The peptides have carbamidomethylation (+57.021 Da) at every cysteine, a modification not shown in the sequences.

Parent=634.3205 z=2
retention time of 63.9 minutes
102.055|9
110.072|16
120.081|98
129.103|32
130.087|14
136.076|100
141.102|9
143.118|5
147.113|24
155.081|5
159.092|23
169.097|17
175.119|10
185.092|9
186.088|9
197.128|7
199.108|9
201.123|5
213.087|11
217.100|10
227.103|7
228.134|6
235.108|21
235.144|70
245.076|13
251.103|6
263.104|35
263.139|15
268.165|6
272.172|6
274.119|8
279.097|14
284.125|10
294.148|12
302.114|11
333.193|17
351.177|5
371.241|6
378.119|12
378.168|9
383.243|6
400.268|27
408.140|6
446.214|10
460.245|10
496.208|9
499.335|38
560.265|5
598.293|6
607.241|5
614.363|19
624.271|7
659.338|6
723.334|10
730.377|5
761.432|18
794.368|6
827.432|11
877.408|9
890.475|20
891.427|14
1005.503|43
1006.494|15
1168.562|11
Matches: {"VYDEFDVPRK": "99%"}
Cleavages seen: 8 of 9 | Protein's organism: Caenorhabditis elegans | Measured neutral mass: 1266.626 Da
Assignments: imm(E) = 102.055, imm(F) = 120.081, y(1)-H2O = 129.103, y(1)-NH3 = 130.087, imm(Y) = 136.076, y(1) = 147.113, internal VP = 197.128, a(2) = 235.144, internal DE = 245.076, internal YD-CO = 251.103, b(2) = 263.139, internal YD = 279.097, b(3) = 378.168, y(3)-NH3 = 383.243, y(3) = 400.268, internal YDE = 408.140, y(4) = 499.335, y(5) = 614.363, y(6) = 761.432, y(7) = 890.475, y(8) = 1005.503, y(9) = 1168.562
Probable second peptide in the scan: FDDPAVQSDM[Oxidation]K, charge 2, m/z 634.78; its peaks: b(2) = 263.104, y(2) = 294.148, y(4) = 496.208, y(5) = 624.271, y(6) = 723.334, y(7) = 794.368, y(8) = 891.427

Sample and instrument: Species listed for the study: Caenorhabditis elegans and Homo sapiens. Protease for the digest: trypsin. Peptides were fragmented with HCD and the spectra were recorded on Q Exactive HF.